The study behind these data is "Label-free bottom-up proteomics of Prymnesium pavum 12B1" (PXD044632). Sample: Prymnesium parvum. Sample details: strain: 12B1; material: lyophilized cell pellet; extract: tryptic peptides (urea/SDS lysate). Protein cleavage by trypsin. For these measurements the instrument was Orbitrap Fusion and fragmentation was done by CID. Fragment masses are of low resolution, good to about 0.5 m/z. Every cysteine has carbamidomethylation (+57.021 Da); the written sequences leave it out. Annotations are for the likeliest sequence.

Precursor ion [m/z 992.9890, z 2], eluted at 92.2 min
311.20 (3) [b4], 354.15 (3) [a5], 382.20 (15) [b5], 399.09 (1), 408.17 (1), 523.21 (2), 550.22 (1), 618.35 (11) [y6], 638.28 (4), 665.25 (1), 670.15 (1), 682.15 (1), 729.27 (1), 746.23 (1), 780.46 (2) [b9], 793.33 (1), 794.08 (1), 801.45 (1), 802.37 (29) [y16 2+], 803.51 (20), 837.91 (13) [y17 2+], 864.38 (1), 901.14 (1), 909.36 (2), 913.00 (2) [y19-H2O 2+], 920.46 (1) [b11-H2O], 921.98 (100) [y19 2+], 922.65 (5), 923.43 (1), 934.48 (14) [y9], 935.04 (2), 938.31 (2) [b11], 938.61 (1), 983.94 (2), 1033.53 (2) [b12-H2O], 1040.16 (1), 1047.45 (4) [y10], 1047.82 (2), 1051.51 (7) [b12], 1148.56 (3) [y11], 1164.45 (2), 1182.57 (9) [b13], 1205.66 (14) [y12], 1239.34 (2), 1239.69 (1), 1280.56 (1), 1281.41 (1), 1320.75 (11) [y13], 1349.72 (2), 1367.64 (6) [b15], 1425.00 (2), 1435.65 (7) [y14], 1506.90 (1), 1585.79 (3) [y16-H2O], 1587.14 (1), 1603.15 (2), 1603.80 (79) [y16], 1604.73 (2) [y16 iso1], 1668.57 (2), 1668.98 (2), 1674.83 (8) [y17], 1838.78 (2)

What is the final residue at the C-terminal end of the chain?
K, lysine.

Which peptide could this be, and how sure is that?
{"AAPAAPADDGTIMGQGPFGLK": "99%"}

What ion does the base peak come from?
The ion observed at m/z 921.98 is y19 2+. It represents the last 19 residues (PAAPADDGTIMGQGPFGLK), charge 2+.

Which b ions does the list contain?
b4, b5, b9, b11, b12, b13 and b15.

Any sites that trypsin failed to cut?
Missed cleavages: none.

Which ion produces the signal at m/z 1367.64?
m/z 1367.64, ion b15, the first 15 residues (AAPAAPADDGTIMGQ), charge 1+.